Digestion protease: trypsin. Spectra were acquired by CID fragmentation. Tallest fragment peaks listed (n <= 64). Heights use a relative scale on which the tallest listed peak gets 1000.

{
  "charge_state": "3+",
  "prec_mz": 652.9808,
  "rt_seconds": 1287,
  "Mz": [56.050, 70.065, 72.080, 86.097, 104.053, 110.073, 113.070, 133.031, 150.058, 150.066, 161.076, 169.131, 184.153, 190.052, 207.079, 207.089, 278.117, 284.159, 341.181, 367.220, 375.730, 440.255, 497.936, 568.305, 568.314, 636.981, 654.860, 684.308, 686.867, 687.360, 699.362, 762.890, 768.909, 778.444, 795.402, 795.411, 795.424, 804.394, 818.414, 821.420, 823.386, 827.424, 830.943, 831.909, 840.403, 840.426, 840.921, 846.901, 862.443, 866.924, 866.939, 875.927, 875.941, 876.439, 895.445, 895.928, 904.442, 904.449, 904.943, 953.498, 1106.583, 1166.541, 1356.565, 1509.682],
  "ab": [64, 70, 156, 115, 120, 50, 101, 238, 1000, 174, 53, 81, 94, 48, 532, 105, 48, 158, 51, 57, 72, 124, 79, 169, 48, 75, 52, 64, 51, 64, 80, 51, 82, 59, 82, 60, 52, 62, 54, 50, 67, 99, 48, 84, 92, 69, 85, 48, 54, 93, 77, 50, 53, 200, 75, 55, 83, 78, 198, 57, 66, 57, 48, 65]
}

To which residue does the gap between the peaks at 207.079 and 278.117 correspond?
With a residue mass of 71.037, alanine (A) matches the gap of 71.038.

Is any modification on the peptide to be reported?
Yes. What should be reported: carbamidomethylation on C15.

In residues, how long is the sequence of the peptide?
Peptide length = 18 residues.

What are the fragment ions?
70.065	immonium P
72.080	immonium V
86.097	immonium L/I
104.053	immonium M
110.073	immonium H
150.058	y1
207.079	y2
278.117	y3
284.159	b3
341.181	b4
440.255	b5
568.305	b6
686.867	b13++
778.444	b8
831.909	b15-NH3++
840.403	b15++
866.924	b16-H2O++
875.927	b16++
895.445	b17-H2O++
895.928	b17-NH3++
904.442	b17++

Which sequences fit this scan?
SPVGVQPILNEHTFC[Carbamidomethyl]AGM, 0.99

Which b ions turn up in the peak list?
b3, b4, b5, b6, b8, b13, b15, b16 and b17.

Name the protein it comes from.
Haptoglobin (HP, P00738), residues 326 to 343.

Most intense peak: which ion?
The ion y1 accounts for m/z 150.058: the last residue (M), charge 1+.